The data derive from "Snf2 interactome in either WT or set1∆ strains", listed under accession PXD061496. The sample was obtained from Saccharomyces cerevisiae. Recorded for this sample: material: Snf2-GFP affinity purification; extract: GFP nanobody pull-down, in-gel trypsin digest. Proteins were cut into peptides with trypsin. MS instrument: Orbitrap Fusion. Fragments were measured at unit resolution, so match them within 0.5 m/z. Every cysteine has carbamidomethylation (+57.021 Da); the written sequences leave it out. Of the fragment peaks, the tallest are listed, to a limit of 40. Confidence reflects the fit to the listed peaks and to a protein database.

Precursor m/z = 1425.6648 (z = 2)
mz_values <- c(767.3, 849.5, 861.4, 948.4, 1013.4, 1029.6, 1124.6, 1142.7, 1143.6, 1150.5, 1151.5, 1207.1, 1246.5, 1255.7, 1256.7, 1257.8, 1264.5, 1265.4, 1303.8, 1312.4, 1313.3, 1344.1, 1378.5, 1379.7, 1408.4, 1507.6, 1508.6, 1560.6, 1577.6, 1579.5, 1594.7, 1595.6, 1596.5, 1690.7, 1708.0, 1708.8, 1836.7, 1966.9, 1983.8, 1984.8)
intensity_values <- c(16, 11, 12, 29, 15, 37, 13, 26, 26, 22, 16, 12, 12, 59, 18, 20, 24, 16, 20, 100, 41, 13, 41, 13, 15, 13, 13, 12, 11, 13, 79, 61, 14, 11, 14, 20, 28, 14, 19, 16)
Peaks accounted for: y(8) = 861.4, y(9) +S = 948.4, y(11) +SD = 1150.5, y(12) +N = 1264.5, y(13) +N = 1378.5, y(14) +E = 1507.6, y(15) +S = 1594.7, y(17) +EI = 1836.7, y(18) +F = 1983.8, y(22)^2 = 1207.1, y(24)^2 +PL = 1312.4, b(7) = 767.3, b(9) +VF = 1013.4, b(10) +E = 1142.7, b(11) +I = 1255.7, y(12)-H2O = 1246.5, y(15)-NH3 = 1577.6, y(16)-NH3 = 1690.7, b(8)-NH3 = 849.5, b(10)-H2O = 1124.6, y(11)+i = 1151.5, b(11)+i = 1256.7, y(12)+i = 1265.4, y(13)+i = 1379.7, y(14)+i = 1508.6, y(15)+i = 1595.6, y(18)+i = 1984.8
Sequences that fit:
- ILPLSNEVFEISENNSDSNSNNNGNK with an M+1 precursor, probability 99%
Calculated monoisotopic mass: 2848.3111 Da
Share of listed intensity explained: 73%
Cleavages seen: 13 of 25
Source protein: SWI/SNF chromatin-remodeling complex subunit SWI1 (SWI1, P09547)
Location: 1154-1179